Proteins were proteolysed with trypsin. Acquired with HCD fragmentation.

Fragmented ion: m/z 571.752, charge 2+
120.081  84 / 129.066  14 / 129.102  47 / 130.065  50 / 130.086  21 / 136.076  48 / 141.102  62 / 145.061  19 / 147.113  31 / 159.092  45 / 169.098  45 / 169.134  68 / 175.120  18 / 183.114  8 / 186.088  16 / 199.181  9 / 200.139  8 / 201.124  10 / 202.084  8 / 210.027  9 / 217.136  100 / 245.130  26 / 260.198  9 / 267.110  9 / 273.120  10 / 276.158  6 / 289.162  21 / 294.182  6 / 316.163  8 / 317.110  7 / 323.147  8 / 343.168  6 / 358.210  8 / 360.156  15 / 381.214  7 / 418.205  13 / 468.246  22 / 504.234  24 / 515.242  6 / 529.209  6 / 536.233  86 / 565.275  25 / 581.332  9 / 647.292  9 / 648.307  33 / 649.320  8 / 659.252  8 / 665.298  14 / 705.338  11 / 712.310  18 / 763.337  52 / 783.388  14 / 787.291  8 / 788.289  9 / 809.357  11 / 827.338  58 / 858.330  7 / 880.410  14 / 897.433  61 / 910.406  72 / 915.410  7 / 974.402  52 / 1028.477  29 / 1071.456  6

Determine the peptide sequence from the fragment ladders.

Neutral mass 1141.489 Da (precursor m/z 571.752, 2+).

From a start of water plus a proton (19.018), the y ions read from the C-terminal end:
y1 175.120: +156.102 = R
y2 289.162: +114.042 = N
y3 418.205: +129.043 = E
y4 565.275: +147.070 = F
y5 712.310: +147.035 = M(+15.99)
y6 827.338: +115.028 = D
y7 974.402: +147.064 = F
y8 1071.456: +97.054 = P
Beyond the last y ion, up to the whole peptide (MH+): 71.04 = A

From the N-terminus, the b series, with one proton (1.007) as its origin:
b2 169.098: +168.091 = a gap that fits A + P (order open)
b3 316.163: +147.065 = F

So the match is APFDM[+15.9949]FENR, and its mass works out to 1141.486 Da.

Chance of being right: 99%
Assignments:
* 536.233 = y8 2+
* 120.081 = Imm-F
* 910.406 = y7-CH4SO
* 141.102 = a2
* 827.338 = y6
* 763.337 = y6-CH4SO
* 974.402 = y7
* 169.098 = b2
* 648.307 = y5-CH4SO
* 565.275 = y4
* 504.234 = y8-CH4SO 2+
* 289.162 = y2
* 175.120 = y1
* 712.310 = y5
* 360.156 = internal-PFD
* 418.205 = y3
* 316.163 = b3
* 1071.456 = y8
Likely interfering peptide: HEDFEEAFTAQEEK, 3+, precursor 570.58. Ions: y1 147.113, b2 267.110, y2 276.158, b4 529.209, y6 705.338, b6 787.291, b7 858.330